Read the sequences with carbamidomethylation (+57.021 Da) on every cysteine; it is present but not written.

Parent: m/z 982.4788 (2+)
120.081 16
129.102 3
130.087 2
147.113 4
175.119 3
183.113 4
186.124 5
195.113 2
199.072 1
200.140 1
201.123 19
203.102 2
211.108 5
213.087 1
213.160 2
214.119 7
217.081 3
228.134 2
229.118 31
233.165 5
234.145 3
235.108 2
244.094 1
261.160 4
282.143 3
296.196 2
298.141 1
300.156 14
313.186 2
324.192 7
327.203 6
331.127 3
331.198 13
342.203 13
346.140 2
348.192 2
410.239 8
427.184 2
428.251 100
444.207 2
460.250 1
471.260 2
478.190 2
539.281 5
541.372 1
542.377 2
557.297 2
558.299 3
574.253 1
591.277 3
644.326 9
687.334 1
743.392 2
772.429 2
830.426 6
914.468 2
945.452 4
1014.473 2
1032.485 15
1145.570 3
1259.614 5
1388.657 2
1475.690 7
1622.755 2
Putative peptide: EVLFSENLSDSVSEPPSK
Posterior probability: 99%
Lower-ranked matches: n/a
Elemental formula: C85H134N20O33; Monoisotopic mass: 1962.9422 Da; Precursor neutral mass: 1962.943 Da; Order not shown by the fragments: E1-V2
Peak labels: F immonium 120.081 | y1-H2O 129.102 | y1-NH3 130.087 | y1 147.113 | int. PP 195.113 | int. SE-H2O 199.072 | int. NL-CO 200.140 | a2 201.123 | b2-H2O 211.108 | int. VL 213.160 | int. SE 217.081 | int. NL 228.134 | b2 229.118 | int. LF-CO 233.165 | y2 234.145 | int. FS 235.108 | int. EN 244.094 | int. LF 261.160 | int. PPS 282.143 | y3-H2O 313.186 | b3-H2O 324.192 | int. SEN 331.127 | y3 331.198 | b3 342.203 | int. LFS 348.192 | y4-H2O 410.239 | y4 428.251 | int. SENL 444.207 | b4-H2O 471.260 | y5-H2O 539.281 | y5 557.297 | y6 644.326 | b6-H2O 687.334 | y7 743.392 | y8 830.426 | b8-H2O 914.468 | y9 945.452 | y10-H2O 1014.473 | y10 1032.485 | y11 1145.570 | y12 1259.614 | y13 1388.657 | y14 1475.690 | y15 1622.755

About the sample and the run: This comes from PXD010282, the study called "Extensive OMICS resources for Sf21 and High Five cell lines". The study's record names Spodoptera frugiperda and Trichoplusia ni. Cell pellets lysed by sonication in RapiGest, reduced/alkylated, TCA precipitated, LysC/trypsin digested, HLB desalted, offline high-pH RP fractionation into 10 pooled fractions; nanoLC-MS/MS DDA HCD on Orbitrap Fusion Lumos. Recorded for this sample: strain: Sf21; material: cells; extract: tryptic peptides, high pH reversed-phase prefractionated; method: MaxQuant Andromeda peak list, HCD FTMS. The peptides come from proteins digested with trypsin. Fragment m/z values are singly charged equivalents where a charge could be assigned, and as recorded otherwise.